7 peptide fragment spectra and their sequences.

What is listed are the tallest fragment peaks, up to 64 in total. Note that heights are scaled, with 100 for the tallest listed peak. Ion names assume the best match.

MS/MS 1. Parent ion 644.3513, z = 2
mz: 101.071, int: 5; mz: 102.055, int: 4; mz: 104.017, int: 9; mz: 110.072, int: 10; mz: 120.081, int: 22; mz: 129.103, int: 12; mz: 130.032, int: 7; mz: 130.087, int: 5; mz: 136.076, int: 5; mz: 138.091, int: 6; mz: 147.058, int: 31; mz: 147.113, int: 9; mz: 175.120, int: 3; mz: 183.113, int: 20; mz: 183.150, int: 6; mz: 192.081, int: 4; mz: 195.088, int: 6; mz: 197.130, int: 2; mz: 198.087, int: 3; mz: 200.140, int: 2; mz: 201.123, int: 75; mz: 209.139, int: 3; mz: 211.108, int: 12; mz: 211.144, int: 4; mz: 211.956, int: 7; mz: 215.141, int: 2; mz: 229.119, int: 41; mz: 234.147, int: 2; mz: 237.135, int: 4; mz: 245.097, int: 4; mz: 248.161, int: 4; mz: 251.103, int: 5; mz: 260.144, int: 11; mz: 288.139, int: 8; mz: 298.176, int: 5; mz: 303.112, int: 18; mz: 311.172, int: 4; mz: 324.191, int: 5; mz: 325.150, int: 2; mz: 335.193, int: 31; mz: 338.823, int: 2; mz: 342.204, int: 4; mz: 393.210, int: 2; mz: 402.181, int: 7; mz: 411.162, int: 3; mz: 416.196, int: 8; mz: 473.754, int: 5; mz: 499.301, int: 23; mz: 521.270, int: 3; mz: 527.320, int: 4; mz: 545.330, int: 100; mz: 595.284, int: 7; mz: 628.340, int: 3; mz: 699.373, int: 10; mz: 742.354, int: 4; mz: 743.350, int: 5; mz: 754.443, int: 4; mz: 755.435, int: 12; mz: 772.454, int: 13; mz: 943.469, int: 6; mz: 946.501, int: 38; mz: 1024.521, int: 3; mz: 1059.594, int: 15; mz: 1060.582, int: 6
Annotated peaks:
147.11: y1+ +K
248.16: y2+ +T
335.19: y3+ +S
545.33: y5+ +PI
772.45: y7+ +QV
946.50: y8+ +C[+71.0371]
473.75: y8++
1059.59: y9+ +L
229.12: b2+ +EV
342.20: b3+ +L
129.10: y1-H2O+
130.09: y1-NH3+
527.32: y5-H2O+
754.44: y7-H2O+
755.44: y7-NH3+
211.11: b2-H2O+
324.19: b3-H2O+
102.06: a1+
201.12: a2+
183.15: internal PI-CO
197.13: internal VP
211.14: internal PI
260.14: internal LC[+71.0371]-CO
288.14: internal LC[+71.0371]
298.18: internal PIS
303.11: internal C[+71.0371]Q
402.18: internal C[+71.0371]QV
416.20: internal LC[+71.0371]Q
101.07: immonium Q
What it could be: {"EVLC[+71.0371]QVPISTK": "very likely, 90%"}

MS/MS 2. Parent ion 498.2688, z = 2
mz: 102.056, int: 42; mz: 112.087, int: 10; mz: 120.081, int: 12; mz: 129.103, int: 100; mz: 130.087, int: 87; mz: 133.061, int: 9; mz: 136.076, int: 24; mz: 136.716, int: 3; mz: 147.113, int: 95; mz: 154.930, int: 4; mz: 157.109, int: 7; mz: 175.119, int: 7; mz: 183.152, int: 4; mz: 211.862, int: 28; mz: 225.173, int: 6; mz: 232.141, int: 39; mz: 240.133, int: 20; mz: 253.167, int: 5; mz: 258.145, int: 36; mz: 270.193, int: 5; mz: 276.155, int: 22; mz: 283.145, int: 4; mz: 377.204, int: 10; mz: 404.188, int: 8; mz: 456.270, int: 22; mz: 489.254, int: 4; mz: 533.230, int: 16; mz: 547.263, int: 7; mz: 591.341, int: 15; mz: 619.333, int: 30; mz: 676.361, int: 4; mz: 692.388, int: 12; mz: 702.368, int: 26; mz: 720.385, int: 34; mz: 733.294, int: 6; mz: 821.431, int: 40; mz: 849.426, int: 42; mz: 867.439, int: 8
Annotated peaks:
147.11: y1+ +K
276.16: y2+ +E
377.20: y3+ +T
270.19: b2+ +RI
456.27: b3+ +W
619.33: b4+ +Y
720.39: b5+ +T
849.43: b6+ +E
129.10: y1-H2O+
130.09: y1-NH3+
258.15: y2-H2O+
253.17: b2-NH3+
702.37: b5-H2O+
591.34: a4+
692.39: a5+
821.43: a6+
102.06: immonium E
112.09: immonium R-NH3
136.08: immonium Y
What it could be: {"RIWYTEK": "near certain, 99%"}
Mods: none; Theoretical neutral mass: 994.5236 Da; Precursor mass error: -0.6 ppm; Bond coverage: 5 of 6; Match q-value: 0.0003

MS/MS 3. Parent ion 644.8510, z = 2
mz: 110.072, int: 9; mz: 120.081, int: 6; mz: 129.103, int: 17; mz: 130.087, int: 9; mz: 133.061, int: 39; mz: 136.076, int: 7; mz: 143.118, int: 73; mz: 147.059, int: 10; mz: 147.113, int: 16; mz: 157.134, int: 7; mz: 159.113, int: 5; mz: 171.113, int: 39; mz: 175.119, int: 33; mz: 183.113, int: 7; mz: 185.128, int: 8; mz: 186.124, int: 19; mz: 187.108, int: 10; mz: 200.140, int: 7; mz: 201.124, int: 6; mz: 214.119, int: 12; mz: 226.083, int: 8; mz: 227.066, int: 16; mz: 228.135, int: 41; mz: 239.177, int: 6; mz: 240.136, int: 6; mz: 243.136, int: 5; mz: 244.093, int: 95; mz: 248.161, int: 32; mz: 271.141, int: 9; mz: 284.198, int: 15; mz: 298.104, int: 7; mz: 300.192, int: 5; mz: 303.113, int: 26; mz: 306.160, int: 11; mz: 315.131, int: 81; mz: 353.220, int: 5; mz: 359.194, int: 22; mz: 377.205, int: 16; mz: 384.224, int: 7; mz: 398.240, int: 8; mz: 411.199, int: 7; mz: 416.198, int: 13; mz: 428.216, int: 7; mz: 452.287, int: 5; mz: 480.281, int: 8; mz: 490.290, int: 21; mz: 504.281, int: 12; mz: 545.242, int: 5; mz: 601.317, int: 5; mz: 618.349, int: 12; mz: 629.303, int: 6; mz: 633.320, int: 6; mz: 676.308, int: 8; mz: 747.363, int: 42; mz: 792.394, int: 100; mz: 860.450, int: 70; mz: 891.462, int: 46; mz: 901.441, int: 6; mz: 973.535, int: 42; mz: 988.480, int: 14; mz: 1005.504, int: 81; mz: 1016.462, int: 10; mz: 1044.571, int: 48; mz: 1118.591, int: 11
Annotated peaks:
147.11: y1+ +K
248.16: y2+ +T
377.21: y3+ +E
490.29: y4+ +I
618.35: y5+ +Q
792.39: y6+ +C[+71.0371]
891.46: y7+ +V
1005.50: y8+ +N
1118.59: y9+ +I
171.11: b2+ +GL
284.20: b3+ +I
398.24: b4+ +N
129.10: y1-H2O+
130.09: y1-NH3+
359.19: y3-H2O+
601.32: y5-NH3+
988.48: y8-NH3+
480.28: b5-NH3+
143.12: a2+
416.20: internal C[+71.0371]QI
545.24: internal C[+71.0371]QIE
What it could be: {"GLINVC[+71.0371]QIETK": "very likely, 90%"}

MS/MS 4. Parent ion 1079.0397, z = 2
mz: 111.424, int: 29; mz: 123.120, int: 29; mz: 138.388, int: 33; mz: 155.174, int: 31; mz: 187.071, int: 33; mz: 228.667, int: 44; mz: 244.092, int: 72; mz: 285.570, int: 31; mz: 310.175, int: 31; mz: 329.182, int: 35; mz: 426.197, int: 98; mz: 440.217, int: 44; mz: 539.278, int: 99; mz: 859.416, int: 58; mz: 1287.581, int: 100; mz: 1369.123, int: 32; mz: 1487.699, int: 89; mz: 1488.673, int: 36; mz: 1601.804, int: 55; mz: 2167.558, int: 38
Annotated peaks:
310.18: y2+ +YK
859.42: y7+
1287.58: y11+
1487.70: y13+ +TV
187.07: b2+ +DA
244.09: b3+ +G
440.22: b5-H2O+
539.28: b6-H2O+
What it could be: {"DAGITVLTVNDAQSFSEVYK": "very likely, 90%"}
Mods: none; Theoretical neutral mass: 2156.0637 Da; Precursor mass error: +0.5 ppm; Bond coverage: 6 of 19; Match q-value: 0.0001

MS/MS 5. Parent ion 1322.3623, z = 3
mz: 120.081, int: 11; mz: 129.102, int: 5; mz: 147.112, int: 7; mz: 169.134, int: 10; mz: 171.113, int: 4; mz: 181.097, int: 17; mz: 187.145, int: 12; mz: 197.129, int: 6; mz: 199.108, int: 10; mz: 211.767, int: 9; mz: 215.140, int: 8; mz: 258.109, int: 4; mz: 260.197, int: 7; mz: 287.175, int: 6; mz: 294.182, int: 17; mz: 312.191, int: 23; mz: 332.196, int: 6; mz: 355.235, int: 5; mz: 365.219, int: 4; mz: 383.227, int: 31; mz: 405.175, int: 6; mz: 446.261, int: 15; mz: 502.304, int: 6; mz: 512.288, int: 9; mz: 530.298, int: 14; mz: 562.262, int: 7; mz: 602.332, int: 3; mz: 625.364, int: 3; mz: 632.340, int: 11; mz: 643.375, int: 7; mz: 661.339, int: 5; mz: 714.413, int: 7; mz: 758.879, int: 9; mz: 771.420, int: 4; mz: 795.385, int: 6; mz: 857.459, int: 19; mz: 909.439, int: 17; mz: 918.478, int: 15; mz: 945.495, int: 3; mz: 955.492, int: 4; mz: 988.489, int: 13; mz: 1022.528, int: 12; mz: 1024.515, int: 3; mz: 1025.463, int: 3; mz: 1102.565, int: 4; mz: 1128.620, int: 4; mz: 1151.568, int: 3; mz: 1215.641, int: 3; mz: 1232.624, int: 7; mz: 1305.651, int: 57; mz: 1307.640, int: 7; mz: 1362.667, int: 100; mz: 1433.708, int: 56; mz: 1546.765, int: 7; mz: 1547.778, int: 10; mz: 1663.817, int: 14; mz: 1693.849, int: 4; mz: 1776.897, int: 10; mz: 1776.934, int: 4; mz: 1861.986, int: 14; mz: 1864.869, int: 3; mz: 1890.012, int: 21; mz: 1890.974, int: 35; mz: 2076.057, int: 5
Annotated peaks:
147.11: y1+ +K
260.20: y2+ +L
446.26: y4+ +GE
632.34: y5+ +W
909.44: y7+ +NY
1022.53: y8+ +I
1151.57: y9+ +E
1305.65: y11+ +PG
1362.67: y12+ +G
1433.71: y13+ +A
1546.77: y14+ +I
1693.85: y15+ +F
2076.06: y19+
562.26: b5+
661.34: b6+ +V
918.48: b8+ +TR
1128.62: b10+ +PL
758.88: b13++ +MQE
1663.82: b14+ +F
1776.90: b15+ +L
1890.01: b16+ +I
945.50: b16++
129.10: y1-H2O+
1861.99: a16+
171.11: internal PT-CO
181.10: internal PT-H2O
187.15: internal TL-CO
197.13: internal TL-H2O
199.11: internal PT
215.14: internal TL
258.11: internal QE
294.18: internal IPT-H2O
312.19: internal IPT
332.20: internal LAF
383.23: internal PTLA
405.18: internal QEF
530.30: internal PTLAF
120.08: immonium F
1547.78: y14+ M+1
What it could be: {"FSNNVVTRPLMQEFLIPTLAFIAGPGEINYWGELK": "near certain, 99%"}
Mods: none; Theoretical neutral mass: 3964.0597 Da; Precursor mass error: +1.3 ppm; Bond coverage: 20 of 34; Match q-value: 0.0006

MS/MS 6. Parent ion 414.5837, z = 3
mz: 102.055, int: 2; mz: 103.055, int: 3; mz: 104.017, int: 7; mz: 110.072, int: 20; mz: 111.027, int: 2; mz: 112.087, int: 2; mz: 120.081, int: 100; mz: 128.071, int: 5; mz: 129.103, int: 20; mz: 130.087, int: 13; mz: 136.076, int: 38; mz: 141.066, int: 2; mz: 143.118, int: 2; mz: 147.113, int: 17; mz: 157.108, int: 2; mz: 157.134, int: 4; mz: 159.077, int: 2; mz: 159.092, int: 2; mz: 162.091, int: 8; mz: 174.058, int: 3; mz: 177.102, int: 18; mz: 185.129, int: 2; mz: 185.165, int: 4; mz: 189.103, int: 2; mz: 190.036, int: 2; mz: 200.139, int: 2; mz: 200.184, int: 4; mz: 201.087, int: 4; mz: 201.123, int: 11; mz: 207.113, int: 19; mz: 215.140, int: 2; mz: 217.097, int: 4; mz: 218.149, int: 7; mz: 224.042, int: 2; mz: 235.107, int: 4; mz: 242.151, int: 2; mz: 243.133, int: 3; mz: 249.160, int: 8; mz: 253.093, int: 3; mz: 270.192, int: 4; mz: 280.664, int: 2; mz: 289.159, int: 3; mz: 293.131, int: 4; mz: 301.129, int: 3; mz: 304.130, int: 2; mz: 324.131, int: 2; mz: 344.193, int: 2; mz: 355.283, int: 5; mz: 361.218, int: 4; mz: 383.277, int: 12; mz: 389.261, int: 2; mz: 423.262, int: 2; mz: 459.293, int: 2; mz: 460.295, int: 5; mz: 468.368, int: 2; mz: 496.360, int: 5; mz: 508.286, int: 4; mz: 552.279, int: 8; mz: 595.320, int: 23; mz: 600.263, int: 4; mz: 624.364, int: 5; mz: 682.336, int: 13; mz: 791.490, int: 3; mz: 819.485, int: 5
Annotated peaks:
147.11: y1+ +K
423.26: y3+ +YL
280.66: y4++ +H
270.19: b2+ +RL
383.28: b3+ +L
496.36: b4+ +L
819.49: b7+ +ADH
129.10: y1-H2O+
130.09: y1-NH3+
355.28: a3+
468.37: a4+
791.49: a7+
324.13: internal ADH
110.07: immonium H
112.09: immonium R-NH3
136.08: immonium Y
What it could be: {"RLLLADHYLK": "near certain, 99%"}
Mods: none; Theoretical neutral mass: 1240.7292 Da; Precursor mass error: +0.1 ppm; Bond coverage: 6 of 9; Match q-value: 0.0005

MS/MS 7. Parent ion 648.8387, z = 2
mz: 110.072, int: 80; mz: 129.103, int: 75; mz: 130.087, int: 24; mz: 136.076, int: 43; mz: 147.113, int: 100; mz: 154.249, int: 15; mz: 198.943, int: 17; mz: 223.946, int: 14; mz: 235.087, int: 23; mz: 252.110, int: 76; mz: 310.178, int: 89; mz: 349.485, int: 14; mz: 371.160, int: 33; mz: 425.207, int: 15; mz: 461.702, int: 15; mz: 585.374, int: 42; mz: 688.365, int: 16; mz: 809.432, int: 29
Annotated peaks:
147.11: y1+ +K
310.18: y2+ +Y
425.21: y3+ +D
809.43: y7+
252.11: b2+ +HN
688.37: b6+
129.10: y1-H2O+
130.09: y1-NH3+
235.09: b2-NH3+
371.16: b3-H2O+
110.07: immonium H
136.08: immonium Y
What it could be: {"HNHVTVIADYK": "near certain, 99%"}
Mods: none; Theoretical neutral mass: 1295.6622 Da; Precursor mass error: +0.5 ppm; Bond coverage: 6 of 10; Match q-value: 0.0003

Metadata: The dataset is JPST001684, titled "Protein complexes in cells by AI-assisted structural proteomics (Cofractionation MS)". The sample was obtained from Bacillus subtilis subsp. subtilis str. 168. Digestion was done with trypsin. The instrument was Q Exactive.